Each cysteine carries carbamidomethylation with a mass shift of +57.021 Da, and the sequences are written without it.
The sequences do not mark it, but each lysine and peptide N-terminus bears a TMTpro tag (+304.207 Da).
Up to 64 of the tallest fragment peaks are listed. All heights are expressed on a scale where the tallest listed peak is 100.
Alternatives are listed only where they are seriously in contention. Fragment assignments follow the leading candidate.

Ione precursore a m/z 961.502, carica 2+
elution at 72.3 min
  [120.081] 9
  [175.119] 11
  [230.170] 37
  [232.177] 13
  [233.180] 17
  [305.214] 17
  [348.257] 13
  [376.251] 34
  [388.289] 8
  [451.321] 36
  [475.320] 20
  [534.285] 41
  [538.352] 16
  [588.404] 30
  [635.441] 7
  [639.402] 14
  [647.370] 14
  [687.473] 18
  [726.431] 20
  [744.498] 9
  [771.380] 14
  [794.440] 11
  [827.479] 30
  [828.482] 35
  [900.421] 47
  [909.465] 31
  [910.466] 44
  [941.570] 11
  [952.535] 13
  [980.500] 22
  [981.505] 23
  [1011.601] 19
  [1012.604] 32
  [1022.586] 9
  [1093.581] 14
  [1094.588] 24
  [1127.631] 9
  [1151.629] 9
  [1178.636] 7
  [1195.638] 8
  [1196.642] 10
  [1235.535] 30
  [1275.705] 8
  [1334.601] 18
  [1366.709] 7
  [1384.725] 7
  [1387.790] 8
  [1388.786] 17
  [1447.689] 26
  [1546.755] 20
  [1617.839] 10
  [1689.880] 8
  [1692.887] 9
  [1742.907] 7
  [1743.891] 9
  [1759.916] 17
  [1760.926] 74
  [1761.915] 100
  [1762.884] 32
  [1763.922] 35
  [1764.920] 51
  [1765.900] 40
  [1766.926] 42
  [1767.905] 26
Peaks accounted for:
  175.119 y1 +R
  771.380 y6
  900.421 y7 +E
  1235.535 y10 +GYD
  1334.601 y11 +V
  1447.689 y12 +L
  1546.755 y13 +V
  376.251 b1 +A
  475.320 b2 +V
  588.404 b3 +L
  687.473 b4 +V
  744.498 b5 +G
  1022.586 b7 +YD
  1151.629 b8 +E
  348.257 a1
  120.081 imm. F
  305.214 tag ion
Plausible peptides:
1. AVLVGYDEQFSFSR (very high)
Formula: C82[13C]7H133N19[15N]2O26; Share of listed intensity explained: 24%; Backbone bonds with an ion: 8 of 13; From protein: Chronophin (Pdxp, P60487); Protein positions: 141-154; Residues the ladder does not order: Y6-D7, Q9-S13

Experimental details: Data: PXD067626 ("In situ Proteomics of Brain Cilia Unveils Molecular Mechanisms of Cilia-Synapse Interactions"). The sample is from Mus musculus. Proximity biotinylation with an Arl13b-TurboID knock-in mouse was used to map the proteome of primary cilia in brain and compare it with kidney cilia. Streptavidin-enriched biotinylated proteins from TurboID and control tissues were quantified by multiplexed TMTpro proteomics after high-pH fractionation. Sample details: extract: streptavidin-enriched biotinylated proteins; fraction: fraction 7. For digestion, trypsin was used. Fragmentation type: HCD.